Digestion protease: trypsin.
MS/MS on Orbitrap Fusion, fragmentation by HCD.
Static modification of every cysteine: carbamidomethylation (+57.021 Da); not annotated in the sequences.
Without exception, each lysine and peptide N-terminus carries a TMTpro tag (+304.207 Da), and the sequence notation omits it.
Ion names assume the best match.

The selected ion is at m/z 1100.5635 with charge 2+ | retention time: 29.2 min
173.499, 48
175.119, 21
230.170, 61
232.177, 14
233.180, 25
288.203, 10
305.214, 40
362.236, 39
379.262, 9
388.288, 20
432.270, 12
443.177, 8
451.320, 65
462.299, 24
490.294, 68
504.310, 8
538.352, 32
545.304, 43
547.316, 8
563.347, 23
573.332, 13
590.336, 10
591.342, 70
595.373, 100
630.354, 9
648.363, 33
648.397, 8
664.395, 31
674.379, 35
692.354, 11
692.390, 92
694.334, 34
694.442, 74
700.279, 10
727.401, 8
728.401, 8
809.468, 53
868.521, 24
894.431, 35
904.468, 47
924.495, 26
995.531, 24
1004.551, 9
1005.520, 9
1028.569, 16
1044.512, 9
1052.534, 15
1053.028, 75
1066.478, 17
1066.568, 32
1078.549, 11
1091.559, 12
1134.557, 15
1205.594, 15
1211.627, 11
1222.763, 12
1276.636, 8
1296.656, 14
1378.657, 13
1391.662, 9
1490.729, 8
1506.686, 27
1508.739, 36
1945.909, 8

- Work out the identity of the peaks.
  tag ion at 305.214 | b1 at 362.236 | internal PDTE at 443.177 | y1 at 451.320 | a2 at 462.299 | b2 at 490.294 | y2 at 538.352 | a3 at 563.347 | b3-H2O at 573.332 | b3 at 591.342 | y3 at 595.373 | a4 at 664.395 | b4-H2O at 674.379 | b4 at 692.390 | y4 at 694.442 | y5 at 809.468 | b6 at 904.468 | y6 at 924.495 | y7 at 995.531 | b7 at 1005.520 | y8 at 1066.568 | precursor-H2O^2+ at 1091.559 | b8 at 1134.557 | b9 at 1205.594 | b10 at 1276.636 | y10 at 1296.656 | b11 at 1391.662 | y12-H2O at 1490.729 | b12 at 1506.686 | y12 at 1508.739

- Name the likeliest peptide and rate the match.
  GQTTPDTEAADDVGSK 0.99

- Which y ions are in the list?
  y1, y2, y3, y4, y5, y6, y7, y8, y10 and y12.

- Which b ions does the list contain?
  b1, b2, b3, b4, b6, b7, b8, b9, b10, b11 and b12.

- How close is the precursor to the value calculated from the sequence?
  From the calculated m/z, 1100.5649, an error of -1.3 ppm follows.